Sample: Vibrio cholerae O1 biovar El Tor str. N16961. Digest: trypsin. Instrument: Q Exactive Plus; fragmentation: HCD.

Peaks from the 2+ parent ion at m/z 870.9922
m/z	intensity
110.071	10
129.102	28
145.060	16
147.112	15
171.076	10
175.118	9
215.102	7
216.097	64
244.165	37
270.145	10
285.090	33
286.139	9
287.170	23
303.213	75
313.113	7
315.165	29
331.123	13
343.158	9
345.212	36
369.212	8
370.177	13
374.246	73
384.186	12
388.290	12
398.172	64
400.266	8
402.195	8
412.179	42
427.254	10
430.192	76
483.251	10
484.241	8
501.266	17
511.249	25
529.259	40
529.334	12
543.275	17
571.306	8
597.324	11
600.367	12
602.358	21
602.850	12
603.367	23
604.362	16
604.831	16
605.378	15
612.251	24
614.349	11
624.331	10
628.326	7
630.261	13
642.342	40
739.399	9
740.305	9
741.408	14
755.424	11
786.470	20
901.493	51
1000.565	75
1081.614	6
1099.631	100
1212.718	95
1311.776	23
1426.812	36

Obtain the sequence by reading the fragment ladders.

The precursor ion (m/z 870.9922, charge 2+) has a neutral mass of 1739.970 Da.

From a start of water plus a proton (19.018), the y ions read from the C-terminal end:
y1 147.112: +128.094 = K
y2 244.165: +97.053 = P
y3 345.212: +101.047 = T
y5 529.334: +184.122 = tentatively A + L/I, order unknown
y6 600.367: +71.033 = A
y8 786.470: +186.103 = tentatively S + V, order unknown
y9 901.493: +115.023 = D
y10 1000.565: +99.072 = V
y11 1099.631: +99.066 = V
y12 1212.718: +113.087 = L/I
y13 1311.776: +99.058 = V
y14 1426.812: +115.036 = D
Going from the last y ion to the whole peptide (MH+): 314.17 = tentatively K + W, order unknown

b series, reading in from the N-terminus, initial value a proton (1.007):
b2 145.060: +144.053 = tentatively G + S, order unknown
b3 216.097: +71.037 = A
b4 315.165: +99.068 = V
b5 430.192: +115.027 = D
b6 529.259: +99.067 = V
b7 642.342: +113.083 = L/I
b8 741.408: +99.066 = V

These steps get as far as <gap 144.053>AVDVLVVD<gap 186.103>A<gap 184.122>TPK, leaving the gaps open. L is written for L/I.

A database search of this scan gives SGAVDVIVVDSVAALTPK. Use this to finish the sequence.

- SG: calculated 144.053, observed 144.053
- SV: calculated 186.100, observed 186.103
- AL: calculated 184.121, observed 184.122
The whole peptide comes to 1739.967 Da, against 1739.970 measured.

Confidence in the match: 0.99
Labelled peaks: y1 147.112 | y2 244.165 | y3 345.212 | y5 529.334 | y6 600.367 | y8 786.470 | y9 901.493 | y10 1000.565 | y11 1099.631 | y12 1212.718 | y13 1311.776 | y14 1426.812 | b2 145.060 | b3 216.097 | b4 315.165 | b5 430.192 | b6 529.259 | b7 642.342 | b8 741.408 | y1-18 129.102 | y11-18 1081.614 | b5-18 412.179 | b6-18 511.249 | b7-18 624.331 | a4 287.170 | a5 402.195 | a6 501.266 | a7 614.349 | int VD 215.102 | int AVD 286.139 | int GAVD 343.158 | int VDVI 427.254